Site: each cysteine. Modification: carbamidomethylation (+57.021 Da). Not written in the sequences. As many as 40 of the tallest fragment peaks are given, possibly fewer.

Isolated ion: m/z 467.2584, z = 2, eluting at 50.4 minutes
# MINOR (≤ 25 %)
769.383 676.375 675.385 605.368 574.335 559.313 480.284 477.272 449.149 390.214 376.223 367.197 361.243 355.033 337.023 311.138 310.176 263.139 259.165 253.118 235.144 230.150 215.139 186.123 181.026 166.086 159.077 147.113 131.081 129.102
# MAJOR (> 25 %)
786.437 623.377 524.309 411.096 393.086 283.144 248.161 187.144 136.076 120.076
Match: FYVYLTK (confident)
Mods: none | Mass error: +1.6 ppm | Neutral mass: 932.502 Da | Order not fixed by the main ion series: none
Peaks accounted for:
y1-18: 129.102
imm(Y): 136.076
y1: 147.113
int. LT-28: 187.144
int. LT: 215.139
y2-18: 230.150
int. YV-28: 235.144
y2: 248.161
int. YV: 263.139
a2: 283.144
b2: 311.138
y3: 361.243
int. VYL: 376.223
int. VYLT: 477.272
y4: 524.309
y5-18: 605.368
y5: 623.377
b6-18: 769.383
y6: 786.437

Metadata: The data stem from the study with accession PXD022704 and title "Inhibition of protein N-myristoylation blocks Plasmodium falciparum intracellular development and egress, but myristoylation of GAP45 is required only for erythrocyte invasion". Organism(s): Plasmodium falciparum 3D7. The study tests how inhibiting N-myristoyltransferase with IMP-1002 during schizogony affects protein myristoylation in synchronized blood-stage Plasmodium falciparum. Parasites were metabolically labelled with the myristic acid analogue YnMyr for 11 hours (34 to 45 hours post-invasion) in the presence of IMP-1002 or DMSO. Labelled proteins were click-tagged, enriched on neutravidin and quantified label-free, with 3 biological replicates each injected 3 times. Conditions of this sample: strain: 3D7; material: schizont-stage parasites (saponin-lysed infected erythrocytes); treatment: vehicle (DMSO); time: 11 hours labelling, 34 to 45 hours post-invasion; medium: RPMI 1640 with Albumax II; extract: YnMyr-labelled proteins, neutravidin enriched. Digestion enzyme: trypsin. Instrument of acquisition: Q Exactive.